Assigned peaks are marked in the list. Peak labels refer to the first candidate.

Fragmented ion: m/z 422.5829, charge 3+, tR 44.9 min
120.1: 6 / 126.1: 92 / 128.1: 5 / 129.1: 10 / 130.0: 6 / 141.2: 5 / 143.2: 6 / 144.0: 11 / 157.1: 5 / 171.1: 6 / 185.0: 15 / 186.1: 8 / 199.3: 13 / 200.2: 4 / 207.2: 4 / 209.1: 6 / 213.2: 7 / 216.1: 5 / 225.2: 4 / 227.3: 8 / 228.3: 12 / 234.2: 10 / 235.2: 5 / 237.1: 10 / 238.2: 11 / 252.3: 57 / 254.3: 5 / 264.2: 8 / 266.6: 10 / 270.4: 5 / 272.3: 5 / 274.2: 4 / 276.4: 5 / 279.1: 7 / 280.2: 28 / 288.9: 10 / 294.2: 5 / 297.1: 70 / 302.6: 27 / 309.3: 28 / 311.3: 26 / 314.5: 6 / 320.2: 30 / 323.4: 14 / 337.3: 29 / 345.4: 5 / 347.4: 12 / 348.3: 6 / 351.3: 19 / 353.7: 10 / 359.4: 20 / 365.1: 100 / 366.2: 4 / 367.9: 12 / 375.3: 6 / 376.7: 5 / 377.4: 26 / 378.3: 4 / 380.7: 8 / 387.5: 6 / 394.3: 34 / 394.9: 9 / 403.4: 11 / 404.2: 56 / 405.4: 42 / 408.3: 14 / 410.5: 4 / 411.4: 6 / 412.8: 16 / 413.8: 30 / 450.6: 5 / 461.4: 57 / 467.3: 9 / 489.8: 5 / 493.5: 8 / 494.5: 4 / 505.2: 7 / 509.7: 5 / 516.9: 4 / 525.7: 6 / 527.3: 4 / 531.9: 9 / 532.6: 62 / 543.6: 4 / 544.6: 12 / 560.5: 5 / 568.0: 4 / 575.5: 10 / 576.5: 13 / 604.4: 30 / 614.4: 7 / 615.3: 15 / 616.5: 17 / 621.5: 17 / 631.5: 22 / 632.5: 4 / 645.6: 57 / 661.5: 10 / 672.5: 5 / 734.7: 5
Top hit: not identified

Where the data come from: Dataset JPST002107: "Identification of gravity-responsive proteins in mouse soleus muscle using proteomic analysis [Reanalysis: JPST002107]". Sample source (organism): Mus musculus. Conditions of this sample: strain: C57BL/6J; material: soleus muscle; treatment: spaceflight. Protease for the digest: trypsin. These spectra were measured on LTQ Orbitrap Elite. The fragment scans are low resolution (about ±0.5 m/z).